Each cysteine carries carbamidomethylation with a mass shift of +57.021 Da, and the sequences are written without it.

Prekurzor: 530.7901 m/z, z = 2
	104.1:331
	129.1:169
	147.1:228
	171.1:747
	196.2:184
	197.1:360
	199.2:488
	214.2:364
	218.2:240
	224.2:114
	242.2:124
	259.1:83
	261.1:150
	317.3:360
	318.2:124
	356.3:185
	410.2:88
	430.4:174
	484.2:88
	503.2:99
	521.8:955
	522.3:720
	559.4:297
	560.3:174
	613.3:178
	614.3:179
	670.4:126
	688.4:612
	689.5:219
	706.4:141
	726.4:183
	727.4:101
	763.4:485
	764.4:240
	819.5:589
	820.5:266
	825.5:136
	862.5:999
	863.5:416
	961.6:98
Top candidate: VVVGEMELGK, probability 0.99
Mods: none
Molecular formula: C46H81N11O15S
Theoretical neutral mass: 1059.5634 Da
Mass error: +2.1 ppm
Matched intensity: 54%
Source protein: Peptidase (Nmar_0467, A9A177)
Residues: 77-86
Neutral mass: 1059.566 Da
Peak assignments: 104.1 [M immonium] | 129.1 [y1-H2O] | 147.1 [y1] | 171.1 [a2] | 199.2 [b2] | 317.3 [y3] | 484.2 [b5] | 521.8 [precursor-H2O²⁺] | 559.4 [y5-H2O] | 706.4 [y6] | 726.4 [b7-H2O] | 727.4 [b7-H2O iso1] | 763.4 [y7] | 764.4 [y7 iso1] | 862.5 [y8] | 863.5 [y8 iso1] | 961.6 [y9]

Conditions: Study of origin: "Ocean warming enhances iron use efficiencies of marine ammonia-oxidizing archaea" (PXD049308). Sampled organism(s): Nitrosopumilus maritimus SCM1. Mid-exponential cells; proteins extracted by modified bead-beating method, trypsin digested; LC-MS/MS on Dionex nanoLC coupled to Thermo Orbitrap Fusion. Sample conditions: strain: SCM1; material: whole cells; medium: trace metal clean medium with 1 mM ammonia. The digestion used trypsin. Mass spectrometer: Orbitrap Fusion. MS2 resolution: low (0.5 m/z tolerance).